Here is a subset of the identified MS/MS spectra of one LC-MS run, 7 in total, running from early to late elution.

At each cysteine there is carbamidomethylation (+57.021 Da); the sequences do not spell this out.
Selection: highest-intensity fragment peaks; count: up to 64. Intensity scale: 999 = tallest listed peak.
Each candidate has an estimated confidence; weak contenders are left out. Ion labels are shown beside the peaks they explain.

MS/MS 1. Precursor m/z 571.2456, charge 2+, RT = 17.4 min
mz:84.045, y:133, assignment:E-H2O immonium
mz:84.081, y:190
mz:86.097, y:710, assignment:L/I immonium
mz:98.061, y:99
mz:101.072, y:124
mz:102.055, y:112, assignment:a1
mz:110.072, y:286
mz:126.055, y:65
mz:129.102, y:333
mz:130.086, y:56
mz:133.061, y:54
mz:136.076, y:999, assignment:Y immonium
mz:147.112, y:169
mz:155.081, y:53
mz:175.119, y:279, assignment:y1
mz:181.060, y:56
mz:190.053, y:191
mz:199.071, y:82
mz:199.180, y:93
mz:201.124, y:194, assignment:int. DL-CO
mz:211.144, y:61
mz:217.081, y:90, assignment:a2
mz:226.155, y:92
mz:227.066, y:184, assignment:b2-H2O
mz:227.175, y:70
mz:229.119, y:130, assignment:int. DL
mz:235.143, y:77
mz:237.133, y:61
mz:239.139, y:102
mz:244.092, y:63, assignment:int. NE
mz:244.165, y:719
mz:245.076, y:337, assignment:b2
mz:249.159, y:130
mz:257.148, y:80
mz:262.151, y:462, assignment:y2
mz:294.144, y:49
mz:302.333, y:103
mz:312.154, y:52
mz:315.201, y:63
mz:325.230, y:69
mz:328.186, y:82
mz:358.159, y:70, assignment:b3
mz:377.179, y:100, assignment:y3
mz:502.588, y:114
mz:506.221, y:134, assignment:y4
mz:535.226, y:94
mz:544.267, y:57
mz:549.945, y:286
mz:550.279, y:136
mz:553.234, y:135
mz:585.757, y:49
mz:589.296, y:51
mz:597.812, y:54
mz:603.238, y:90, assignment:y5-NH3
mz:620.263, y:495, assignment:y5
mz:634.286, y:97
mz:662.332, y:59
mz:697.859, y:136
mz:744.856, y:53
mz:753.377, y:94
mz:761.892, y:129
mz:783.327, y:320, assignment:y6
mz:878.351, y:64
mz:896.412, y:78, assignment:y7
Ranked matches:
#1 EDLYNEDSR via the M+1 peak 99%
Elemental formula: C46H69N13O21
Observed mass: 1140.477 Da (M+1 peak)
Stretches of unproven order: E1-D2

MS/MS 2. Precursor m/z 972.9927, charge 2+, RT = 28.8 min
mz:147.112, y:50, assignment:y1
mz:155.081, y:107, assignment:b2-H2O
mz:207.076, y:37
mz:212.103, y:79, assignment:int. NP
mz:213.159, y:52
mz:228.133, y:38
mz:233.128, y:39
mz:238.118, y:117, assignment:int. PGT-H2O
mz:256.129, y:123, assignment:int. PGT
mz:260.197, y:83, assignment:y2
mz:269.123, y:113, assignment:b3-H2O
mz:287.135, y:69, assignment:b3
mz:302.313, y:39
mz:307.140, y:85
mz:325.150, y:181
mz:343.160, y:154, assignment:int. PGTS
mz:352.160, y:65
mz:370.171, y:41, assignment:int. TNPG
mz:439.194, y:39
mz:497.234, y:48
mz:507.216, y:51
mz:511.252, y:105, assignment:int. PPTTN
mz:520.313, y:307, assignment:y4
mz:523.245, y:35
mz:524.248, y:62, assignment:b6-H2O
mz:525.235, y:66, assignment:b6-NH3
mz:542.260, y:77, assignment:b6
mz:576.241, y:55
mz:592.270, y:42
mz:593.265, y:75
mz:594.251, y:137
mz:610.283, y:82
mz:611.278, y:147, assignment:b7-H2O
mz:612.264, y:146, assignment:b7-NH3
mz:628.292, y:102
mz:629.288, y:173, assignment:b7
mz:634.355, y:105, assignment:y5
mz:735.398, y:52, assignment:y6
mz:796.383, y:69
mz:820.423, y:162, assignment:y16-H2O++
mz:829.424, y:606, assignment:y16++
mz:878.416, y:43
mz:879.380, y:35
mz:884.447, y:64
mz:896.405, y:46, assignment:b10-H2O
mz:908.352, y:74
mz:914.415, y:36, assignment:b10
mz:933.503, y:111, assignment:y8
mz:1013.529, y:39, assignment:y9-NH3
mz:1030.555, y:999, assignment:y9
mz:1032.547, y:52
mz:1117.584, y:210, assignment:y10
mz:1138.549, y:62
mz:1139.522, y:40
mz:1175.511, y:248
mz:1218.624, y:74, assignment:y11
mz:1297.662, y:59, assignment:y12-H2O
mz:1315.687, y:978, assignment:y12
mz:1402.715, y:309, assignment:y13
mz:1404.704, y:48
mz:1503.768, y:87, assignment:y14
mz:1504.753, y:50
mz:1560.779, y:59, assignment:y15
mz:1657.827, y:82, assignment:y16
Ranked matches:
#1 ATNPGTSPTSPPTTNPYLK via the M+1 peak 99%
Elemental formula: C85H134N22O30
Observed mass: 1943.971 Da (M+1 peak)
Stretches of unproven order: A1-N3, P12-T13, P16-Y17

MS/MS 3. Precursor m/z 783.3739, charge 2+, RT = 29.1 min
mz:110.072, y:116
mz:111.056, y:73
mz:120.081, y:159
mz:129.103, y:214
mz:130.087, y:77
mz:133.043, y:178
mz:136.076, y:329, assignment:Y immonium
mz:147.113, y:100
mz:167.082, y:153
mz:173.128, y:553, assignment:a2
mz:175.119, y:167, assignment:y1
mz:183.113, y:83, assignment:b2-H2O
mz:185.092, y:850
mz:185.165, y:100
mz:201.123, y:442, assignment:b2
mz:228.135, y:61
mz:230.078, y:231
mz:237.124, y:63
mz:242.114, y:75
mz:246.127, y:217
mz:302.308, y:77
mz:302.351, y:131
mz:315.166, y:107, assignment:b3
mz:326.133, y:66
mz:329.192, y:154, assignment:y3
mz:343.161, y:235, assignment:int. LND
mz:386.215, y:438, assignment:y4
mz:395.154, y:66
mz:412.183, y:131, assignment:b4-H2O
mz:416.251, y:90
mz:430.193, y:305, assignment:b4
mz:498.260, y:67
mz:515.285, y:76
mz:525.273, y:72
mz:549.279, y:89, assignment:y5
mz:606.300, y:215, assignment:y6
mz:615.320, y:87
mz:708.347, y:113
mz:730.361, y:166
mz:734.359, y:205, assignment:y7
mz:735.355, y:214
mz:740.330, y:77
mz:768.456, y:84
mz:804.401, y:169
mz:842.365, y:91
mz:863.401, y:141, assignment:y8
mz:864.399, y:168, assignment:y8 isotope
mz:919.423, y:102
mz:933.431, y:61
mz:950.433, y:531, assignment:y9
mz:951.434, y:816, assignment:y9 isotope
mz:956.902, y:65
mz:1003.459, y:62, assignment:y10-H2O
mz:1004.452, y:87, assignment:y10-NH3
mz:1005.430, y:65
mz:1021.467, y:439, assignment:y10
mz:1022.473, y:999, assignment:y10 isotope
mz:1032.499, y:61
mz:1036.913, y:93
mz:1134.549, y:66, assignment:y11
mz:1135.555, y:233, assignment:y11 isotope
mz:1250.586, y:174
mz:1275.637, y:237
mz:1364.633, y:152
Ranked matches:
#1 SLNDLASEQGYGPGR via the M+2 peak 99%
Elemental formula: C65H102N20O25
Observed mass: 1564.733 Da (M+2 peak)
Stretches of unproven order: S1-L2, P13-G14

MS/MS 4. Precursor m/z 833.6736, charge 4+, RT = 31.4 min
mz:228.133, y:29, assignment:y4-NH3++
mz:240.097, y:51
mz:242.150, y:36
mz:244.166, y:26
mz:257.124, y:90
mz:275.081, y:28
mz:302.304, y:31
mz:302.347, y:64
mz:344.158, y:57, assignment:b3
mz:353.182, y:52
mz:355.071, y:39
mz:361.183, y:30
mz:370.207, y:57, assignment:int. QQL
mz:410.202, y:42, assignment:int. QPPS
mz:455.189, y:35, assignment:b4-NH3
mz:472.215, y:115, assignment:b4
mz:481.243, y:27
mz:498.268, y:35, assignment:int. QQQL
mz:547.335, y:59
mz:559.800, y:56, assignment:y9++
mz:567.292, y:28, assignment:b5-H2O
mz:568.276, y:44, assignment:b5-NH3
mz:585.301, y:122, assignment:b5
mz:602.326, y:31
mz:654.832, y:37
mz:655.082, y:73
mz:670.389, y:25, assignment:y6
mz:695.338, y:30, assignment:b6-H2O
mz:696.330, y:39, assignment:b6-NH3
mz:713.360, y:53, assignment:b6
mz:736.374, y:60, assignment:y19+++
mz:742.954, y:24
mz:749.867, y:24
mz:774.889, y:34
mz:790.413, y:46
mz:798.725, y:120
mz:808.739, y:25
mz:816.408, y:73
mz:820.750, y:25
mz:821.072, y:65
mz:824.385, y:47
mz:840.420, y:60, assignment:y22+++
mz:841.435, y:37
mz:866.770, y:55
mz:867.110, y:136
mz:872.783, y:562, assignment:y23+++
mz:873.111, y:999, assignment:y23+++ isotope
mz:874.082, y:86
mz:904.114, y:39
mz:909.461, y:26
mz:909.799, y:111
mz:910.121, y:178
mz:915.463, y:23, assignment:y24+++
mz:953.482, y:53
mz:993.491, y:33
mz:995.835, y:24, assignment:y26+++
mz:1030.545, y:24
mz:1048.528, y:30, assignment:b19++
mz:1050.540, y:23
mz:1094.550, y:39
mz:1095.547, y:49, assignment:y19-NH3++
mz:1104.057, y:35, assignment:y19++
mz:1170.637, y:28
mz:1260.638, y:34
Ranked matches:
#1 SQQQLQPPSQPTPAQPPREDYERPTLPSR via the M+3 peak 85%
Elemental formula: C143H226N44O48
Observed mass: 3330.665 Da (M+3 peak)
Stretches of unproven order: S1-Q3, P8-Q10, P11-E19, Y21-R23, P24-R29

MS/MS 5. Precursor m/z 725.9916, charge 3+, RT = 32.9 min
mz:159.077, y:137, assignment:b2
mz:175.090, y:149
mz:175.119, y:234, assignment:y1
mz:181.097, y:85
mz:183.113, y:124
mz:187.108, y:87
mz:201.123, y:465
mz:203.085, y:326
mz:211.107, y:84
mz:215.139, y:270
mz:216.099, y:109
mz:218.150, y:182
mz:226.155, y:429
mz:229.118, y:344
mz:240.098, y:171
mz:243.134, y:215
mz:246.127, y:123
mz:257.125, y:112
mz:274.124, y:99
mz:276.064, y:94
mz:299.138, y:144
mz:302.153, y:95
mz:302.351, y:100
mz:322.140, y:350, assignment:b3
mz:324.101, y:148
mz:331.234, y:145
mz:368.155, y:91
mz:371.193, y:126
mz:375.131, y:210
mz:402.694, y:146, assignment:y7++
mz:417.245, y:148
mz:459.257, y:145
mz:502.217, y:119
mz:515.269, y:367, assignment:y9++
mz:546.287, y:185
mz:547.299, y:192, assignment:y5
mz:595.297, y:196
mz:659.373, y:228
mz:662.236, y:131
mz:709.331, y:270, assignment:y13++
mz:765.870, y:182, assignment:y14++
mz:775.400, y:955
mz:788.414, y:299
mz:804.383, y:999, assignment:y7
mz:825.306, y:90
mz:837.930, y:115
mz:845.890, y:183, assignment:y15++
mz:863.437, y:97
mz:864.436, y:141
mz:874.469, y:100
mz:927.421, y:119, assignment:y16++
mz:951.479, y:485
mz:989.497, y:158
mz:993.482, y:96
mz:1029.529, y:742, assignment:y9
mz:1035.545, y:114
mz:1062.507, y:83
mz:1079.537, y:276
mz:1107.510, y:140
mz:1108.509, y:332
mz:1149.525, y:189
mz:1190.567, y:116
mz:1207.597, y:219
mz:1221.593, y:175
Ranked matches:
#1 TGYYCLSGEDPKPCPAGFR via the M+1 peak 99%
Elemental formula: C95H139N25O30S2
Observed mass: 2174.953 Da (M+1 peak)
Stretches of unproven order: T1-G2, S7-D10, P11-K12, P13-C14, P15-F18

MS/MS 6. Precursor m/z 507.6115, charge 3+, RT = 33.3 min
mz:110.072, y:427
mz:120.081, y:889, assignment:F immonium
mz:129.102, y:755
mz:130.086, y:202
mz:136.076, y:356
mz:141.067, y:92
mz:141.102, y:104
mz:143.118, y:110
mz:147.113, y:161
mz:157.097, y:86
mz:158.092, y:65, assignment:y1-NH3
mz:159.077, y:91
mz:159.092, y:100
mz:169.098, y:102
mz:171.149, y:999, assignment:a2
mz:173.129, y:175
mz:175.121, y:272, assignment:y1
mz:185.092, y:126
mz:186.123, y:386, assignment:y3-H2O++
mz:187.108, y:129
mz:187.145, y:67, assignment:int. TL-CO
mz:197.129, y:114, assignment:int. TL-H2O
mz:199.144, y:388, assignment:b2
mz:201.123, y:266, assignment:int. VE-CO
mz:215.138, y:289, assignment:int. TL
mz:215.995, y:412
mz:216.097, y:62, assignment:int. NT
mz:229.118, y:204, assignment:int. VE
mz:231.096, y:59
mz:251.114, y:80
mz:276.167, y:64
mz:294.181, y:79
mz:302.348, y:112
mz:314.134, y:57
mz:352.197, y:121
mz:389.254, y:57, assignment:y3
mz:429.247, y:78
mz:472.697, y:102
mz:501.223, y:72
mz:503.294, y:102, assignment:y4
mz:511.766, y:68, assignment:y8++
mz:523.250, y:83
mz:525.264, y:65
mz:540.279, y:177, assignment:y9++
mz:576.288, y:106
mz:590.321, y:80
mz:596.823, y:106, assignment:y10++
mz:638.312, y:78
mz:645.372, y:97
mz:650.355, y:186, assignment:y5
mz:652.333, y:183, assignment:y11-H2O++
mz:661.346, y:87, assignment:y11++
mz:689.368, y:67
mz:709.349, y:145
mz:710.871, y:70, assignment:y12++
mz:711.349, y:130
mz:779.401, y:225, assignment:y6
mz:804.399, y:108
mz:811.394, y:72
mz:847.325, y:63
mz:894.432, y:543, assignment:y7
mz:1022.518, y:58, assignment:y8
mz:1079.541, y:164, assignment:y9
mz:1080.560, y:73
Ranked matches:
#1 VVELGKDEFNTLR via the M+1 peak 99%
Elemental formula: C67H110N18O22
Observed mass: 1519.813 Da (M+1 peak)
Stretches of unproven order: T11-L12

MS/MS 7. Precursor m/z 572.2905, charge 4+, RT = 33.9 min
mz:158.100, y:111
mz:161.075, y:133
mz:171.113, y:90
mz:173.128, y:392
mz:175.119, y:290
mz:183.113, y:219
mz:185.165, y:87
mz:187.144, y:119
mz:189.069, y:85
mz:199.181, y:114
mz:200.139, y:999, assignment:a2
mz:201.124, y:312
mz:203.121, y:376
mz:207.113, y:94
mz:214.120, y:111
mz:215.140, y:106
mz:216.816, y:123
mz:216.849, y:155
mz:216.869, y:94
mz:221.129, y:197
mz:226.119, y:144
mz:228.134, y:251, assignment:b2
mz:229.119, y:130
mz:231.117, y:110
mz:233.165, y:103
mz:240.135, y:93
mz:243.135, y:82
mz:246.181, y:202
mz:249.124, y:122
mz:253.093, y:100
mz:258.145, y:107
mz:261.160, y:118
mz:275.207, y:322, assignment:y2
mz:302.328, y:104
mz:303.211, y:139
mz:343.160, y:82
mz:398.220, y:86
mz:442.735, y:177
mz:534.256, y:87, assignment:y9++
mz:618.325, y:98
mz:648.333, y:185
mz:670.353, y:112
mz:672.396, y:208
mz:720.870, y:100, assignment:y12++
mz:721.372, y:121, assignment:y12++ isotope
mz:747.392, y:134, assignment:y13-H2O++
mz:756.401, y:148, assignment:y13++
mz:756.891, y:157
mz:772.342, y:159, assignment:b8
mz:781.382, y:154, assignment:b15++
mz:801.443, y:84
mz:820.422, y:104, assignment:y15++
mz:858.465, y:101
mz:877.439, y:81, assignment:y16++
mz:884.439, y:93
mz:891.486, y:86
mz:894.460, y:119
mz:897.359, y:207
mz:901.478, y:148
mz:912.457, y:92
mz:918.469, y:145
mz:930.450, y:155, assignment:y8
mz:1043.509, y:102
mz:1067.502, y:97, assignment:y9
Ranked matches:
#1 NIGMNNGAAFLIHHACTADKK via the M+3 peak 90%
Elemental formula: C97H155N31O29S2
Observed mass: 2285.133 Da (M+3 peak)
Stretches of unproven order: N1-I2, G3-N5, G7-A8, F10-I12, H14-A15, C16-D19

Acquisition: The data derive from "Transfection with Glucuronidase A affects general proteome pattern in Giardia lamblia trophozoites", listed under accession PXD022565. Sampled organism(s): Giardia duodenalis assemblage B. Conditions of this sample: strain: WBC6; material: trophozoites; genotype: wild type (untransfected); medium: modified TYI-S-33. Cleavage enzyme: trypsin. The instrument was Q Exactive HF, and the fragmentation method was HCD.